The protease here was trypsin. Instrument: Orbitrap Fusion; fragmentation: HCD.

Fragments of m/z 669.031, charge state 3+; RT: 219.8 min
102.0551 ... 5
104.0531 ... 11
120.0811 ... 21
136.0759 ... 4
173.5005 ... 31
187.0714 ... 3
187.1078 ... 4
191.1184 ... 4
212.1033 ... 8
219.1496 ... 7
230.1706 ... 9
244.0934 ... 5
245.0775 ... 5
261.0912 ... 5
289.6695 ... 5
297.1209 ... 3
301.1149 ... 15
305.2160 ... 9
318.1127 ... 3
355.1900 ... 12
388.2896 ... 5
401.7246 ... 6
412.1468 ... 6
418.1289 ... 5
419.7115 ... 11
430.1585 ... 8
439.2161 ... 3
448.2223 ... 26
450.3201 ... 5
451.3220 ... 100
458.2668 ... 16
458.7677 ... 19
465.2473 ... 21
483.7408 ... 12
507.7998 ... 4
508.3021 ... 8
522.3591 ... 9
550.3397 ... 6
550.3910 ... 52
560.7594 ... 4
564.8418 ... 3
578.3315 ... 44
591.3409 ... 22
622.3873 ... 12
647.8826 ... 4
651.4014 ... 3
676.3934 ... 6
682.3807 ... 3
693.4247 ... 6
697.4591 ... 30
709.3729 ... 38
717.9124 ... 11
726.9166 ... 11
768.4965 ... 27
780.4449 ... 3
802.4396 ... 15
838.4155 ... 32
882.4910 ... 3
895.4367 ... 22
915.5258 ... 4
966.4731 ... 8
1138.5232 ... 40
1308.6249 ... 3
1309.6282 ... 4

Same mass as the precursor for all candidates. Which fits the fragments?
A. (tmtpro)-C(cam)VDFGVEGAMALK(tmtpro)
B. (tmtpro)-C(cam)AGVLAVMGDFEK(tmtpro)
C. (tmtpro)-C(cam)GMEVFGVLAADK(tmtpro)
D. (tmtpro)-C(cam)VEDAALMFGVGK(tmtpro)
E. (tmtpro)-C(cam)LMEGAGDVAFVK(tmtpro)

Answer: E
Matched b and y ions by option: 2 for A, 2 for B, 2 for C, 2 for D and 12 for E.

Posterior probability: 99%
Labelled peaks:
451.32,y(1) +K(tmtpro)
550.39,y(2) +V
697.46,y(3) +F
768.50,y(4) +A
465.25,b(1) +(tmtpro)-C(cam)
578.33,b(2) +L
709.37,b(3) +M
838.42,b(4) +E
895.44,b(5) +G
966.47,b(6) +A
1138.52,b(8) +GD
1308.62,b(10) +VA
550.34,a(2)
187.07,int. EG
244.09,int. AGD
261.09,int. ME
301.11,int. GAGD
318.11,int. MEG
102.06,imm(E)
104.05,imm(M)
120.08,imm(F)
305.22,cleaved tag
1309.63,b(10) iso1